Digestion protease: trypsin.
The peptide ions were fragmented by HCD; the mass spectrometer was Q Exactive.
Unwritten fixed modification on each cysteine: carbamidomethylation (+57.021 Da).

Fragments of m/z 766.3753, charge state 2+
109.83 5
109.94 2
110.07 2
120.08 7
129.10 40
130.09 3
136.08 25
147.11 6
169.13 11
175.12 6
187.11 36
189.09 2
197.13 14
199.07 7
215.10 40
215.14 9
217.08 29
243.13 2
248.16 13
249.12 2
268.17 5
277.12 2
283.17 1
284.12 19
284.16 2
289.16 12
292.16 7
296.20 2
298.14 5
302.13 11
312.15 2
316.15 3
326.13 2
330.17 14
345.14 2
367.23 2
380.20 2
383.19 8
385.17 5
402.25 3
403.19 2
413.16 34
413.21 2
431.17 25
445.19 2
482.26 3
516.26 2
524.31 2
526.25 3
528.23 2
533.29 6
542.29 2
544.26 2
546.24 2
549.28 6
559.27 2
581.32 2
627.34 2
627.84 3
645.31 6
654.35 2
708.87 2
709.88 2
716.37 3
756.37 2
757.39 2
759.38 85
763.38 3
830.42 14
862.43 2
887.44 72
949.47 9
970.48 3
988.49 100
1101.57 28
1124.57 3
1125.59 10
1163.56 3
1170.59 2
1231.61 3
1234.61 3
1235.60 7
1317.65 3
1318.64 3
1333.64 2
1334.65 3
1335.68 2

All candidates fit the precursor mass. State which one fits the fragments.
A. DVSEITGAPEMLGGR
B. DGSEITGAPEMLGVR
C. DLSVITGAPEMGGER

A

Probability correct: 99%
Fragment annotation:
* 175.12 = y1
* 187.11 = a2
* 189.09 = int(SE-CO)
* 197.13 = int(IT-H2O)
* 199.07 = int(SE-H2O)
* 215.10 = b2
* 215.14 = int(IT)
* 217.08 = int(SE)
* 243.13 = int(EI)
* 284.12 = b3-H2O
* 289.16 = y3
* 298.14 = int(APE)
* 302.13 = b3
* 312.15 = int(SEI-H2O)
* 316.15 = int(VSE)
* 330.17 = int(SEI)
* 380.20 = y7++
* 402.25 = y4
* 403.19 = a4
* 413.16 = b4-H2O
* 431.17 = b4
* 516.26 = y5-NH3
* 526.25 = b5-H2O
* 533.29 = y5
* 542.29 = y11-H2O++
* 544.26 = b5
* 645.31 = b6
* 708.87 = y14++
* 759.38 = y7
* 830.42 = y8
* 887.44 = y9
* 970.48 = y10-H2O
* 988.49 = y10
* 1101.57 = y11
* 1317.65 = y13